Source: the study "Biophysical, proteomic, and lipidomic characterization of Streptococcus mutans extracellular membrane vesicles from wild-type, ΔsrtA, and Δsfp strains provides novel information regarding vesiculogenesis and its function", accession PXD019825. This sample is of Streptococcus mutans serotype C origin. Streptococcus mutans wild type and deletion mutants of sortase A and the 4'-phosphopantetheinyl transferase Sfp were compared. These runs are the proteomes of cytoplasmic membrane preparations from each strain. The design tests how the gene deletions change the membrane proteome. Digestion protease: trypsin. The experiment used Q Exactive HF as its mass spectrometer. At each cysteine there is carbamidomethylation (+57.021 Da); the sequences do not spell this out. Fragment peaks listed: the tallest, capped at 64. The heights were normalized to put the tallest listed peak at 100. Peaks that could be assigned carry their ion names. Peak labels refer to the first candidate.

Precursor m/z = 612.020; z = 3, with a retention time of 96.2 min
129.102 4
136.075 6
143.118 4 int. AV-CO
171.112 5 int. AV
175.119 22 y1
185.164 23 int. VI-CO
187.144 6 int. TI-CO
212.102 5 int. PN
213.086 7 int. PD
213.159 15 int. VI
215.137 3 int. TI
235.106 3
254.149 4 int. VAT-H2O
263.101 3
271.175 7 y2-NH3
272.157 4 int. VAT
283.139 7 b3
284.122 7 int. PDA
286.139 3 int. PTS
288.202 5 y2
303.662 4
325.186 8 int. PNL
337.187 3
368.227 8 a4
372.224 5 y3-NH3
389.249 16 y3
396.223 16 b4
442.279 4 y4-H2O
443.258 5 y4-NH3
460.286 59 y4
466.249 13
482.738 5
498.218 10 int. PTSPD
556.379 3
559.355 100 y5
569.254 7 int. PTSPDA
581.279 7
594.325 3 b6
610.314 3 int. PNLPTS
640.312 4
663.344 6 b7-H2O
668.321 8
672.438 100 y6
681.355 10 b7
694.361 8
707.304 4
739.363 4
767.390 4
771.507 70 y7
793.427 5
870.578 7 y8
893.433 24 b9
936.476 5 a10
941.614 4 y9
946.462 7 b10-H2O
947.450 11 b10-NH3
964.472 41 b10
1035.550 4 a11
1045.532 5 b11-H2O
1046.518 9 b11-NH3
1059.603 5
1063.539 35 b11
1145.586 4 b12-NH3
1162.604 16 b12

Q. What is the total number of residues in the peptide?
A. Residues: 18.

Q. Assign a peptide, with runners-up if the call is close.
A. APNLPTSPDAVVIVATIR (confident, 99%)

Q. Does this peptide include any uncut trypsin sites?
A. No missed sites.

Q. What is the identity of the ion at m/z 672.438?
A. That's y6 at m/z 672.438, in other words the last 6 residues (IVATIR), charge 1+.